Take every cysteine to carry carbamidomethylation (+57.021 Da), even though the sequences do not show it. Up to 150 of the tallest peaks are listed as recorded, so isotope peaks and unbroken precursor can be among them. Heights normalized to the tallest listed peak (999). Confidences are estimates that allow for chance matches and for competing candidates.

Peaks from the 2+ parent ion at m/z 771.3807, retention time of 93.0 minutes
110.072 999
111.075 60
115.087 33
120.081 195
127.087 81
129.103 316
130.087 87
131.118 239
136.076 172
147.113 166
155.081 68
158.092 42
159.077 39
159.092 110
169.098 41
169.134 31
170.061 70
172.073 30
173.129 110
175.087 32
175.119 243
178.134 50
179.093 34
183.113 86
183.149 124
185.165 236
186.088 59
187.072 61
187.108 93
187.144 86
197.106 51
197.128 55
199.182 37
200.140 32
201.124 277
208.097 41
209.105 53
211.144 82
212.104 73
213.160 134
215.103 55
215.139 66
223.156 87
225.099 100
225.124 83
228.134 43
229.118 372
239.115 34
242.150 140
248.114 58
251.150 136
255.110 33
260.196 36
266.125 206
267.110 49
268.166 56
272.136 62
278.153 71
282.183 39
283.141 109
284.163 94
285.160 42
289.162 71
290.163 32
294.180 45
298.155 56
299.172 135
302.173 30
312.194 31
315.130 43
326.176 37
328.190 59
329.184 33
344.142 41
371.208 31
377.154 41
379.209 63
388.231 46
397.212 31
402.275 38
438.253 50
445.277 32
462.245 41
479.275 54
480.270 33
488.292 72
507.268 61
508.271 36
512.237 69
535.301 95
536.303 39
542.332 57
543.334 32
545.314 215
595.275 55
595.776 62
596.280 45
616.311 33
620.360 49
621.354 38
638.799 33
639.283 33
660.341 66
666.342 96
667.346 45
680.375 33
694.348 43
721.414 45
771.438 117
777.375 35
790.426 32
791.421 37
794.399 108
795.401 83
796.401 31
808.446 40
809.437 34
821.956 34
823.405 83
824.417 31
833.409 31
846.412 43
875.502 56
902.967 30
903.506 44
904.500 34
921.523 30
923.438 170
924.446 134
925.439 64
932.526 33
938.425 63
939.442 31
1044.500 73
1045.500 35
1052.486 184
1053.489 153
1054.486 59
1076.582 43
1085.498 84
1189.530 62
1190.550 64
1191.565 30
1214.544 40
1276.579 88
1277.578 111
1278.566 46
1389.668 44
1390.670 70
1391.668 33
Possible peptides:
1) IDVEFDYDGPLMK | 0.90
PTMs: none; Formula: C70H104N14O23S; Calculated mass: 1540.7119 Da; Cleavages seen: 10 of 12; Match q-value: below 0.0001; Species: Felis catus; Residues whose order the peaks leave open: I1-D2, P10-L11
Assigned peaks: 147.113: y_1, 278.153: y_2, 488.292: y_4, 545.314: y_5, 660.341: y_6, 823.405: y_7, 938.425: y_8, 1085.498: y_9, 1214.544: y_10, 229.118: b_2, 328.190: b_3, 129.103: y_1-H2O, 130.087: y_1-NH3, 201.124: a_2, 268.166: int(GPL), 120.081: imm F, 136.076: imm Y
Likely also present: LQGAHLTSILSHEEQMFVNR, 3+, precursor 770.72. Ions: 175.119: y_1, 242.150: b_2, 289.162: y_2, 299.172: b_3, 388.231: y_3, 507.268: b_5, 535.301: y_4, 666.342: y_5, 794.399: y_6, 921.523: b_9, 923.438: y_7, 1052.486: y_8, 1276.579: y_10, 1389.668: y_11

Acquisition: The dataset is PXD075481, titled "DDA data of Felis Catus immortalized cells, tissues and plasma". The biological source of the sample is Felis catus. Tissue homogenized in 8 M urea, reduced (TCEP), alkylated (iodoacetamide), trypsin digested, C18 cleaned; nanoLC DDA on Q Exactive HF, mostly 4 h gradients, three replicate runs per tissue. Recorded for this sample: material: brain tissue; health: healthy. Proteolysis: trypsin. Instrument: Q Exactive HF; fragmentation: HCD.